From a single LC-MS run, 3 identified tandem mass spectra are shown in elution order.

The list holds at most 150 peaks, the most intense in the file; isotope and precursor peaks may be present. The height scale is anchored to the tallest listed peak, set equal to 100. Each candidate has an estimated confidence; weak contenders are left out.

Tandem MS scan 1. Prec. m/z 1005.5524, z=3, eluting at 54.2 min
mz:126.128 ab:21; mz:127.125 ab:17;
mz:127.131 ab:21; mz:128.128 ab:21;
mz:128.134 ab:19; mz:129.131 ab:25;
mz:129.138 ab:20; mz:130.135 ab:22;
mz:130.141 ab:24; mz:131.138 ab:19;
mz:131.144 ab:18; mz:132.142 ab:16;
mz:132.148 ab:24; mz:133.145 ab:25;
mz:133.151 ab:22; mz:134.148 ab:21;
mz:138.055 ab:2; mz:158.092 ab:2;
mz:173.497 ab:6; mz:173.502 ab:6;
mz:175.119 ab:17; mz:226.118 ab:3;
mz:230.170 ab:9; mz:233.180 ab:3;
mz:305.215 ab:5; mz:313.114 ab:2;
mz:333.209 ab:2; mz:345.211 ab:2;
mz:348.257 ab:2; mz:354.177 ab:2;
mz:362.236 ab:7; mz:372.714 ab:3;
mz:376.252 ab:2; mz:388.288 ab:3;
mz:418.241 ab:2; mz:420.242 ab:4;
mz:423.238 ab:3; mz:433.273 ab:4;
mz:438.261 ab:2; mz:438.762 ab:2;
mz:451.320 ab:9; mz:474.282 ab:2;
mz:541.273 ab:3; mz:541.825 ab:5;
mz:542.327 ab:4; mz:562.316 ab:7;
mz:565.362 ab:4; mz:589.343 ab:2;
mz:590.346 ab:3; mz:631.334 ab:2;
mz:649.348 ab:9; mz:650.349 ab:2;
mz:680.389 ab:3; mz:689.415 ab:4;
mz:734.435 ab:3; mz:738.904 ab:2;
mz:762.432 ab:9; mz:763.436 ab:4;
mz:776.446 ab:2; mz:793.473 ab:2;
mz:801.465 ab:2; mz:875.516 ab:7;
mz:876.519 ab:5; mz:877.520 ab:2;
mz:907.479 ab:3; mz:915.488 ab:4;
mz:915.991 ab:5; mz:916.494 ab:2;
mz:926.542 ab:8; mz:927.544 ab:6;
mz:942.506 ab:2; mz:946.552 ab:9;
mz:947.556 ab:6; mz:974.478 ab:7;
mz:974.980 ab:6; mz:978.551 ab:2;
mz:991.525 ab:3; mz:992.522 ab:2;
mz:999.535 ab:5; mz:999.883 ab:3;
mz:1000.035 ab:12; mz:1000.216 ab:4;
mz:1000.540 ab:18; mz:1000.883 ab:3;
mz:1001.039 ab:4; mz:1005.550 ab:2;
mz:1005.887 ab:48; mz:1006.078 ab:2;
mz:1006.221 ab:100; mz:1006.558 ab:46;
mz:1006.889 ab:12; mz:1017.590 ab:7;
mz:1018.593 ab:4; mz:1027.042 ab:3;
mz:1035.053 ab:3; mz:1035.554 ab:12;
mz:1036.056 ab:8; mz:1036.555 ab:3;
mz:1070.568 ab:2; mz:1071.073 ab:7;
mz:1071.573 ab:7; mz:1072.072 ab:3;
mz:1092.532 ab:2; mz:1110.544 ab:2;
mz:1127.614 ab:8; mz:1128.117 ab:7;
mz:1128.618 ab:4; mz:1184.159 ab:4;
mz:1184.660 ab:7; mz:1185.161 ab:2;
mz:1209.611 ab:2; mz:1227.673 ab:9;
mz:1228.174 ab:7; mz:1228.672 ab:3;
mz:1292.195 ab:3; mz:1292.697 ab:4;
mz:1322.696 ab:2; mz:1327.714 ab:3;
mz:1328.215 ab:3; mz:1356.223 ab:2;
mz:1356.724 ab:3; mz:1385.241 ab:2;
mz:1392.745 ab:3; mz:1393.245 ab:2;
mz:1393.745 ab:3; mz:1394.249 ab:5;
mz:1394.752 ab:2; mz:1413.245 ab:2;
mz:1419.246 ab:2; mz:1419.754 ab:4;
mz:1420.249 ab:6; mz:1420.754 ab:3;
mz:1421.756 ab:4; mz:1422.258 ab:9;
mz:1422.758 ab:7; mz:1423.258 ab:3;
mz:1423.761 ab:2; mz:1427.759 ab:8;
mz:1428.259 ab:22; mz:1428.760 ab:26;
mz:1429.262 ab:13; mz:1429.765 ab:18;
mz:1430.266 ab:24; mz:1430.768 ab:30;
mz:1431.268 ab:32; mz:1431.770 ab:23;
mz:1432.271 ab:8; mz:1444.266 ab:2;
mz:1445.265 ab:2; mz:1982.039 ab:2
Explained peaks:
ion	m/z
y1	175.119
y4	418.241
y10	926.542
y11(2+)	541.825
y14(2+)	738.904
y17(2+)	915.488
y19(2+)	999.535
y20(2+)	1035.053
y21(2+)	1070.568
b1	362.236
b2	433.273
b3	562.316
b4	649.348
b5	762.432
b6	875.516
b7	946.552
b8	1017.590
b24(2+)	1327.714
y1-NH3	158.092
b4-H2O	631.334
a5	734.435
prec-NH3(3+)	999.883
prec(3+)	1005.550
internal-PGA	226.118
internal-PQQ	354.177
whole tag	305.215
reporter	126.128
reporter	127.125
reporter	127.131
reporter	128.128
reporter	128.134
reporter	129.131
reporter	129.138
reporter	130.135
reporter	130.141
reporter	131.138
reporter	131.144
reporter	132.142
reporter	132.148
reporter	133.145
reporter	133.151
reporter	134.148
y11(2+) iso1	542.327
b4 iso1	650.349
b5 iso1	763.436
b6 iso1	876.519
b6 iso2	877.520
y17(2+) iso1	915.991
y17(2+) iso2	916.494
y10 iso1	927.544
b7 iso1	947.556
prec-NH3(3+) iso1	1000.216
b8 iso1	1018.593
b24(2+) iso1	1328.215
Sequence: (+304.21)-GAESILAAPAPQQHQERPGAVAIGSVR - almost certain
Chemical formula: C124[13C]7H217N39[15N]2O40; Theoretical neutral mass: 3013.6382 Da

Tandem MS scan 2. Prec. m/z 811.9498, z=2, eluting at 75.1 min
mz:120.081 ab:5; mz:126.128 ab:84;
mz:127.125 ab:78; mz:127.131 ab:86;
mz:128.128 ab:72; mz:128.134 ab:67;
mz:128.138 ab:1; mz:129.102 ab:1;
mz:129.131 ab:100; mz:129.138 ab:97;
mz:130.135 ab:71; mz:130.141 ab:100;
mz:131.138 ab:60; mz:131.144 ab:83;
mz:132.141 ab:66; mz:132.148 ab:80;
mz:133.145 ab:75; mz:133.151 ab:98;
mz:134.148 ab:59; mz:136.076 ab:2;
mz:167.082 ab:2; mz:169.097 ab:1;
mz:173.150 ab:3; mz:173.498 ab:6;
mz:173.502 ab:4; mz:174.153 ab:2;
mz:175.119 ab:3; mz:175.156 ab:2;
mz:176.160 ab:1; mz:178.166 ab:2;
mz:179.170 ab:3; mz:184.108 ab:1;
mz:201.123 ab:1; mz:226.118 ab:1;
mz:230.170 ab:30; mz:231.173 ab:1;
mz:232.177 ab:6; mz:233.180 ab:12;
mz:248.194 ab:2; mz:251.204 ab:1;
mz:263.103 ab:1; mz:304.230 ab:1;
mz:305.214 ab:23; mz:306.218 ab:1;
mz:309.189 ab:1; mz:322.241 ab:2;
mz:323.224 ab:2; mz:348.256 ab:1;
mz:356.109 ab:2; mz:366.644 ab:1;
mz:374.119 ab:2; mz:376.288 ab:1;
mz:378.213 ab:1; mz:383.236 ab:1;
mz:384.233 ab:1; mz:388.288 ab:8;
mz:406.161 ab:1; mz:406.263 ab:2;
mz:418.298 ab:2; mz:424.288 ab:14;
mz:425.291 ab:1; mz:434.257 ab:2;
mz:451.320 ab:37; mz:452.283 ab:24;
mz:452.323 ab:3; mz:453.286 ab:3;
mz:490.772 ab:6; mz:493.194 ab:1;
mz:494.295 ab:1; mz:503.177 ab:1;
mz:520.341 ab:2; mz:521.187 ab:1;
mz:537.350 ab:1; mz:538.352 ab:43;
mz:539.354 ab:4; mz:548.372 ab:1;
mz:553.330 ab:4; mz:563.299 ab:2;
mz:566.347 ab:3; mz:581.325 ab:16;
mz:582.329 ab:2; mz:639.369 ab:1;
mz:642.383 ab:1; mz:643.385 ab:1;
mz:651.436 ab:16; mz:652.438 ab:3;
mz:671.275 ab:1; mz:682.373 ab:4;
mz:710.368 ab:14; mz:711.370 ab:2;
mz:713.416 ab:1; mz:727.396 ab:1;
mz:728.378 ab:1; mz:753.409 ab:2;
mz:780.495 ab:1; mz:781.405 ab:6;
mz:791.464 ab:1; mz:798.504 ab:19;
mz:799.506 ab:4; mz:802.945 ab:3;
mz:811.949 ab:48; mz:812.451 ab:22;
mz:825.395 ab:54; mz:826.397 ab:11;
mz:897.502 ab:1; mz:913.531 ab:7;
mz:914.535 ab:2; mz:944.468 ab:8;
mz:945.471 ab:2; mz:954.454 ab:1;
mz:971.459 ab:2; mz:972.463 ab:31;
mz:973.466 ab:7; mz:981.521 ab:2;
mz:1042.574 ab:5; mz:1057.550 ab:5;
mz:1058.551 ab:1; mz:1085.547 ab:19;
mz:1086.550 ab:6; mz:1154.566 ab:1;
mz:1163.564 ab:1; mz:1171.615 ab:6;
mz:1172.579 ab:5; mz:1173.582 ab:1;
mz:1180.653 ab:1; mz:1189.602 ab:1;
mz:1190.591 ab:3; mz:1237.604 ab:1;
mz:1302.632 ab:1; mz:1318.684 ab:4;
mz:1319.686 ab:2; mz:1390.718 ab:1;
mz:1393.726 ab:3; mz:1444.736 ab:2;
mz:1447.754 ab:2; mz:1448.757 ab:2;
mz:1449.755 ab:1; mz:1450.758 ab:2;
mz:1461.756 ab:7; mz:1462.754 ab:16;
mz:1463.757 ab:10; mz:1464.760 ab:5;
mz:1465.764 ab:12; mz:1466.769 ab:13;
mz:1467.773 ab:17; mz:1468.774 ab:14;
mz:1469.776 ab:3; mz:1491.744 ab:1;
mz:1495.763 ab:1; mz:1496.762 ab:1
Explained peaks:
ion	m/z
y1	451.320
y2	538.352
y3	651.436
y4	798.504
y5	913.531
y6	1042.574
y7	1171.615
b1	452.283
b2	581.325
b3	710.368
b4	825.395
b5	972.463
b6	1085.547
b7	1172.579
y2-H2O	520.341
y4-H2O	780.495
b5-H2O	954.454
b7-H2O	1154.566
a1	424.288
a2	553.330
a3	682.373
a5	944.468
a6	1057.550
prec-H2O(2+)	802.945
prec(2+)	811.949
internal-IS	201.123
internal-DF	263.103
internal-EED-H2O	356.109
internal-EED	374.119
internal-EEDF	521.187
imm. F	120.081
whole tag	305.214
reporter	126.128
reporter	127.125
reporter	127.131
reporter	128.128
reporter	128.134
reporter	128.138
reporter	129.131
reporter	129.138
reporter	130.135
reporter	130.141
reporter	131.138
reporter	131.144
reporter	132.141
reporter	132.148
reporter	133.145
reporter	133.151
reporter	134.148
whole tag iso1	306.218
a1 iso1	425.291
y1 iso1	452.323
b1 iso1	453.286
y2 iso1	539.354
b2 iso1	582.329
y3 iso1	652.438
b3 iso1	711.370
y4 iso1	799.506
prec(2+) iso1	812.451
b4 iso1	826.397
y5 iso1	914.535
a5 iso1	945.471
b5 iso1	973.466
a6 iso1	1058.551
b6 iso1	1086.550
b7 iso1	1173.582
Sequence: (+304.21)-FEEDFISK(+304.21) - almost certain
Chemical formula: C63[13C]14H117N11[15N]4O22; Theoretical neutral mass: 1621.8849 Da

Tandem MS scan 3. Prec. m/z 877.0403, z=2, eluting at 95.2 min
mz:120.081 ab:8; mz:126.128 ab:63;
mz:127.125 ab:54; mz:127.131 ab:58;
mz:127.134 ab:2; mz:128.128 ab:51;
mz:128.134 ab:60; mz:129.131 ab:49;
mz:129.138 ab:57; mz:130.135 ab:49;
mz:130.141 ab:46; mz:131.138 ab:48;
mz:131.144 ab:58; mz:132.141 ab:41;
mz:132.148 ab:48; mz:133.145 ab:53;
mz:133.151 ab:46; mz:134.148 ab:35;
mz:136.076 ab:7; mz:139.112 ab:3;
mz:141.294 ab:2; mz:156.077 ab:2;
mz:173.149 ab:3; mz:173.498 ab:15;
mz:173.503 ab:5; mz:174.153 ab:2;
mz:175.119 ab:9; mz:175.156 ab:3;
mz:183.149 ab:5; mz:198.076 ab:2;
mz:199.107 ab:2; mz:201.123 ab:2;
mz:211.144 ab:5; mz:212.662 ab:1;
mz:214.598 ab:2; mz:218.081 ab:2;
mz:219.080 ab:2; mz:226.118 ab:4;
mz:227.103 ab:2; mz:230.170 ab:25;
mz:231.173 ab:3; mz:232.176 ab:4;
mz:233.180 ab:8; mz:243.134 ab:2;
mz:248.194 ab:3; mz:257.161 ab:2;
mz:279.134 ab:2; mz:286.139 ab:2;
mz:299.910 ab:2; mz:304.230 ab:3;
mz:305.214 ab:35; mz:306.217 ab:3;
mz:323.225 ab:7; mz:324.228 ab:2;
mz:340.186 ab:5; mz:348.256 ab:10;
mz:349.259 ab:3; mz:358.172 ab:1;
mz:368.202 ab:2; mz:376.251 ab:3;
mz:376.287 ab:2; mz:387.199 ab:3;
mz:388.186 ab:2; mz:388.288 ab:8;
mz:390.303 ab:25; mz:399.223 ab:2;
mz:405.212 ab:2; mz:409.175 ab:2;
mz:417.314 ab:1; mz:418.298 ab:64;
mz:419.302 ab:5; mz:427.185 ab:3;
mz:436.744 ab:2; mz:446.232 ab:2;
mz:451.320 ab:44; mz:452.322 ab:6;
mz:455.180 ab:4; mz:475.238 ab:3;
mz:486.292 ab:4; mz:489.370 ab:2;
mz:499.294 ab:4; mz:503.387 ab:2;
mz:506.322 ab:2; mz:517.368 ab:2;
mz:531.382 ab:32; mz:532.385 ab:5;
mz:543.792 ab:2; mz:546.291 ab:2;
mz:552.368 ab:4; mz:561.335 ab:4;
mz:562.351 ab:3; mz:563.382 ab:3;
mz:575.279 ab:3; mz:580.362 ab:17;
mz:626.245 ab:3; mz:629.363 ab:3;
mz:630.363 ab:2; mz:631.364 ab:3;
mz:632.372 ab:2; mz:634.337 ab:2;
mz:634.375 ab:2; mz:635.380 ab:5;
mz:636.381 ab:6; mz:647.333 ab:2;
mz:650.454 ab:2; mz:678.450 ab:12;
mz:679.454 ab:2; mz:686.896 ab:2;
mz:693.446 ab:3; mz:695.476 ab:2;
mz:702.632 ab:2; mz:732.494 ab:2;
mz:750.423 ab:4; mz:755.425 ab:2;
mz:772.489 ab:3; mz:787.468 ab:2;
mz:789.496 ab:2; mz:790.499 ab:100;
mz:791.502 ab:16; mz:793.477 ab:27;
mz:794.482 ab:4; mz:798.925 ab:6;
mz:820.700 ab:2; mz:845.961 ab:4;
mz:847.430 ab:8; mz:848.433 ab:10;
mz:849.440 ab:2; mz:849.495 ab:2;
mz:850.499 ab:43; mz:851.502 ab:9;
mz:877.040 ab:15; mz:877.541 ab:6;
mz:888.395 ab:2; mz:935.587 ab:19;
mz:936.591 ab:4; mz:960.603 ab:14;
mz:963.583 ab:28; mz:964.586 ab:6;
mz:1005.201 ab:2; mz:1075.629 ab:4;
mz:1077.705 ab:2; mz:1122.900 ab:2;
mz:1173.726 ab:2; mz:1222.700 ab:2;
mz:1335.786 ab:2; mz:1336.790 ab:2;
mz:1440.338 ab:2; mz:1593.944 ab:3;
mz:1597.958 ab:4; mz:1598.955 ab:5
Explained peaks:
ion	m/z
y1	451.320
y2	580.362
y3	693.446
y4	790.499
y6	960.603
y7	1075.629
y8	1222.700
y9	1335.786
b1	418.298
b2	531.382
b3	678.450
b4	793.477
b5	850.499
b6	963.583
b8	1173.726
y2-H2O	562.351
y4-H2O	772.489
a1	390.303
a2	503.387
a3	650.454
a6	935.587
prec(2+)	877.040
internal-IP-CO	183.149
internal-IP	211.144
internal-LE	243.134
internal-DGI	286.139
internal-IPL	324.228
internal-PLE	340.186
imm. F	120.081
whole tag	305.214
reporter	126.128
reporter	127.125
reporter	127.131
reporter	127.134
reporter	128.128
reporter	128.134
reporter	129.131
reporter	129.138
reporter	130.135
reporter	130.141
reporter	131.138
reporter	131.144
reporter	132.141
reporter	132.148
reporter	133.145
reporter	133.151
reporter	134.148
whole tag iso1	306.217
b1 iso1	419.302
y1 iso1	452.322
b2 iso1	532.385
b3 iso1	679.454
y4 iso1	791.502
b4 iso1	794.482
b5 iso1	851.502
prec(2+) iso1	877.541
a6 iso1	936.591
b6 iso1	964.586
y9 iso1	1336.790
Sequence: (+304.21)-ILFDGIPLEK(+304.21) - almost certain
Chemical formula: C71[13C]14H139N13[15N]4O21; Theoretical neutral mass: 1752.0683 Da

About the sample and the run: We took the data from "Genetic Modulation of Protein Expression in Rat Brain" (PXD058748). The origin of the sample is Rattus norvegicus. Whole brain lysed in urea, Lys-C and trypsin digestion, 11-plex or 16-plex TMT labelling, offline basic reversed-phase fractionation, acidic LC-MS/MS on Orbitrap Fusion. Sample conditions: material: whole brain. The proteins underwent trypsin digestion. Instrument: Orbitrap Fusion (fragmentation by HCD).